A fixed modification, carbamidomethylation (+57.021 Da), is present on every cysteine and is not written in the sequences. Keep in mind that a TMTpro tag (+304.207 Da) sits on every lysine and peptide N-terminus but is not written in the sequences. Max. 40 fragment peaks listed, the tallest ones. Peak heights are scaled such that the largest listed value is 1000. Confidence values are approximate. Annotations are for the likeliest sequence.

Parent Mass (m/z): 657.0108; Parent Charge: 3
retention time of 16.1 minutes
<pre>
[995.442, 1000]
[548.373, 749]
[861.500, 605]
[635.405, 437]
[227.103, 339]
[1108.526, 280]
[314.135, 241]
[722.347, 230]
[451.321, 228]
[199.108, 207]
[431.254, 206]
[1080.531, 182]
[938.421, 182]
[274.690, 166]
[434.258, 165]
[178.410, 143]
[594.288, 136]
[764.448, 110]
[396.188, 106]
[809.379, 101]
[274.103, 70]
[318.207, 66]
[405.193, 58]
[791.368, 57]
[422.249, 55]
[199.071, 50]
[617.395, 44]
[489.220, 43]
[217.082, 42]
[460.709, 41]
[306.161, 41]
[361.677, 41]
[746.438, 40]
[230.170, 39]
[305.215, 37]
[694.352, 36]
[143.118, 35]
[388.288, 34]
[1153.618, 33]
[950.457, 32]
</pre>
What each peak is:
- y1, 451.321
- y2, 548.373
- y2 2+, 274.690
- y3, 635.405
- y3 2+, 318.207
- y4, 764.448
- y5, 861.500
- y5 2+, 431.254
- b1, 434.258
- b2, 594.288
- b3, 722.347
- b4, 809.379
- b5, 938.421
- b6, 995.442
- b7, 1108.526
- y3-H2O, 617.395
- y4-H2O, 746.438
- y5-H2O 2+, 422.249
- b4-H2O, 791.368
- a3, 694.352
- a7, 1080.531
- int(SE-H2O), 199.071
- int(PE-CO), 199.108
- int(SE), 217.082
- int(PE), 227.103
- int(SEG), 274.103
- int(PES), 314.135
- cleaved tag, 305.215
Possible sequences:
  ECQSEGIPESPK - 0.99
Mods: only the fixed ones
Mass error: -0.7 ppm
Share of listed intensity explained: 90%
Bonds covered: 11 of 11
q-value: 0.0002
Protein match: Integrin beta-1 (ITGB1, P05556)
Location: 465-476
Precursor neutral mass: 1968.011 Da

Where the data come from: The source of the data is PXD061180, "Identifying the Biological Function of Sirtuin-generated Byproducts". Sample organism: Homo sapiens. Peptides were generated by digestion with trypsin. Instrument used: Orbitrap Fusion Lumos. Fragmentation used: HCD.